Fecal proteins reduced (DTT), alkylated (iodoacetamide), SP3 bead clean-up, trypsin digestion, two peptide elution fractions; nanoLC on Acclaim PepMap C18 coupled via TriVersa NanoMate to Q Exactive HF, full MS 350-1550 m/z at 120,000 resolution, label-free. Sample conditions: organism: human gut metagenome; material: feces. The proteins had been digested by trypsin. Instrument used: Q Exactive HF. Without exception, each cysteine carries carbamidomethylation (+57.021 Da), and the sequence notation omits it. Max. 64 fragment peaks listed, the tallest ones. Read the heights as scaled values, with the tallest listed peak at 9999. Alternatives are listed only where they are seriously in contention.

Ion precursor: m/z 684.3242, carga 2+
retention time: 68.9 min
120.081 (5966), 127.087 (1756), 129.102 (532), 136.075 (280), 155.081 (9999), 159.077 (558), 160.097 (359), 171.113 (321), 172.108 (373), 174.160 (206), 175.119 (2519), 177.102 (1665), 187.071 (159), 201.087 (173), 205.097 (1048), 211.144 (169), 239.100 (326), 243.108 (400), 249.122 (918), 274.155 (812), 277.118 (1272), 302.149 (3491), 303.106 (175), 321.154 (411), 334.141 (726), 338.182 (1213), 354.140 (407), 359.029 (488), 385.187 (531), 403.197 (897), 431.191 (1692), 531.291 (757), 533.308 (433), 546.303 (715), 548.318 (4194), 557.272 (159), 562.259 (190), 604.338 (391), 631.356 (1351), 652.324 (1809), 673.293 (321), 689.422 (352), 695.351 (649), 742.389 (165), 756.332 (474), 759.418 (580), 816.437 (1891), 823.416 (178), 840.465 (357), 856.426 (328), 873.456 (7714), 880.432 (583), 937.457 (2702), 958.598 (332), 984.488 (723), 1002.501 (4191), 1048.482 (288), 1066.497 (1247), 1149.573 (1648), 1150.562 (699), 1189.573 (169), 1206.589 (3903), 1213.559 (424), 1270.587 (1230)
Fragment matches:
- 175.119: y1
- 338.182: y2
- 548.318: y4
- 695.351: y5
- 823.416: y6
- 880.432: y7
- 937.457: y8
- 1066.497: y9
- 1213.559: y10
- 1270.587: y11
- 155.081: b2
- 302.149: b3
- 431.191: b4
- 673.293: b7
- 321.154: y2-NH3
- 531.291: y4-NH3
- 631.356: y5-CH4SO
- 759.418: y6-CH4SO
- 816.437: y7-CH4SO
- 873.456: y8-CH4SO
- 1002.501: y9-CH4SO
- 1048.482: y9-H2O
- 1149.573: y10-CH4SO
- 1206.589: y11-CH4SO
- 756.332: b8-CH4SO
- 127.087: a2
- 274.155: a3
- 403.197: a4
- 652.324: precursor-CH4SO^2
- 159.077: int(EG-CO)
- 177.102: int(GF-CO)
- 187.071: int(EG)
- 205.097: int(GF)
- 211.144: int(PL)
- 243.108: int(GGQ)
- 249.122: int(FE-CO)
- 277.118: int(FE)
- 334.141: int(GFE)
- 120.081: imm. F
- 136.075: imm. Y
- 1150.562: y10-CH4SO isotope
Putative peptide: PGFEGGQM(ox)PLYR
P(correct): 99%
Theoretical neutral mass: 1366.6340 Da
Precursor error: -0.1 ppm
Bonds covered: 10 of 11
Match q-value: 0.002
Neutral mass: 1366.634 Da